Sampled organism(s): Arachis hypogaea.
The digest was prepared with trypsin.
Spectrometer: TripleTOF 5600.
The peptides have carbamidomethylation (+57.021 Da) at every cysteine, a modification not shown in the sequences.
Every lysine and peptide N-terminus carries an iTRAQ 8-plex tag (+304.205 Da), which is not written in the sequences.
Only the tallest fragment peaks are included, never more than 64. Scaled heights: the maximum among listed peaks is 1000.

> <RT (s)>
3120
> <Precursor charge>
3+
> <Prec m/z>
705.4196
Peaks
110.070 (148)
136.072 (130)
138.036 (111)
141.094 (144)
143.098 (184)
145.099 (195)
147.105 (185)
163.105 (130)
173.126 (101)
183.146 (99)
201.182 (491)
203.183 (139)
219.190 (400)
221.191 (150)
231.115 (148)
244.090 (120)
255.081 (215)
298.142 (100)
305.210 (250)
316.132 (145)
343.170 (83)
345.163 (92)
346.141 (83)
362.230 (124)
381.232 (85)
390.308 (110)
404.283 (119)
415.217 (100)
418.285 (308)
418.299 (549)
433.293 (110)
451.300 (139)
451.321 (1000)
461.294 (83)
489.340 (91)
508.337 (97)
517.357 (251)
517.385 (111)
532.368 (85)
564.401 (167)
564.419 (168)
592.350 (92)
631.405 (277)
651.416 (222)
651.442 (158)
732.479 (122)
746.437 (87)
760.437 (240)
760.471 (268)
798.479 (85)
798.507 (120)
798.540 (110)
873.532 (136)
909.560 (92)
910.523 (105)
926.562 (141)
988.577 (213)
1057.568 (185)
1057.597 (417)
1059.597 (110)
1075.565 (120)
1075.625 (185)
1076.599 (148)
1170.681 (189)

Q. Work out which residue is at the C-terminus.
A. K, lysine.

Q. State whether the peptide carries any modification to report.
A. Negative.

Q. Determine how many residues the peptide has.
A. A total of 13 residues.

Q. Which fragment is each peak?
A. y1 (451.321), y2 (564.401), y3 (651.442), y4 (798.507), y5 (926.562), b1 (418.299), b2 (517.357), b3 (631.405), b4 (760.437), b5 (873.532), b6 (988.577), b7-H2O (1057.597), b8-H2O (1170.681), a1 (390.308), tag ion (305.210)

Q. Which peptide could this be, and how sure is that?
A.
1) IVNELDSIQFSIK: very strong